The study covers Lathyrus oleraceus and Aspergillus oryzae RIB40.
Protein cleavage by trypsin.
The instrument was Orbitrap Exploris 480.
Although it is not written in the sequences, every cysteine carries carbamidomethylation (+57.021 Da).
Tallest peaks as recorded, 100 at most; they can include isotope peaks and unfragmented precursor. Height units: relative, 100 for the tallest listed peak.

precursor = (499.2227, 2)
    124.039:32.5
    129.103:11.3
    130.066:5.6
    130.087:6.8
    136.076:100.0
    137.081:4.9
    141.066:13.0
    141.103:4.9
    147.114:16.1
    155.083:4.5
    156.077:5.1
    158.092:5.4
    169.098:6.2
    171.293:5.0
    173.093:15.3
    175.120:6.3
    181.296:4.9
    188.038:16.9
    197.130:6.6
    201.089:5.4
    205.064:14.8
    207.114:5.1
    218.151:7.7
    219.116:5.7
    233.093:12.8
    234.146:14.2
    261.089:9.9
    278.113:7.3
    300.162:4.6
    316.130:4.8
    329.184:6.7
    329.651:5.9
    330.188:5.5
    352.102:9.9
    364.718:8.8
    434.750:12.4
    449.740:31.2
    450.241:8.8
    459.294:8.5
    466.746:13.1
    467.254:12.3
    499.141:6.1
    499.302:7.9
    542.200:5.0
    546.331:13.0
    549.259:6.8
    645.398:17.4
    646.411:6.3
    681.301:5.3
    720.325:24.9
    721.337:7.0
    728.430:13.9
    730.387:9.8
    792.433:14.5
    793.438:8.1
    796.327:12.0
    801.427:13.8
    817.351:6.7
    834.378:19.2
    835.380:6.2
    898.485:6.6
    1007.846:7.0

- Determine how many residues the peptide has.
  Length: 8 residues.

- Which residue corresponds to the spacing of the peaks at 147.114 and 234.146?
  A difference of 87.032 is observed; it matches serine (S), residue mass 87.032.

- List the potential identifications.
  {"YNGNWESK": "98%"}

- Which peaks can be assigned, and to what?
  136.076 → immonium Y
720.325 → y6+
834.378 → y7+
147.114 → y1+
234.146 → y2+
129.103 → y1-H2O+
261.089 → b2-NH3+
278.113 → b2+
549.259 → y4+
130.087 → y1-NH3+
817.351 → y7-NH3+
835.380 → y7+ isotope
137.081 → immonium Y isotope

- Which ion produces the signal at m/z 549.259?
  The peak at m/z 549.259 is the ion y4+, which here means the last 4 residues (WESK), charge 1+.

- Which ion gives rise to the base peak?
  What appears at m/z 136.076 is immonium Y, namely the immonium ion of tyrosine.

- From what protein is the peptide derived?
  DNA, SC012 (AO090012000067, Q2UDR2, Aspergillus oryzae), residues 99 to 106.

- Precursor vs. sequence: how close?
  Theory gives m/z 499.2223; the error is then +0.7 ppm.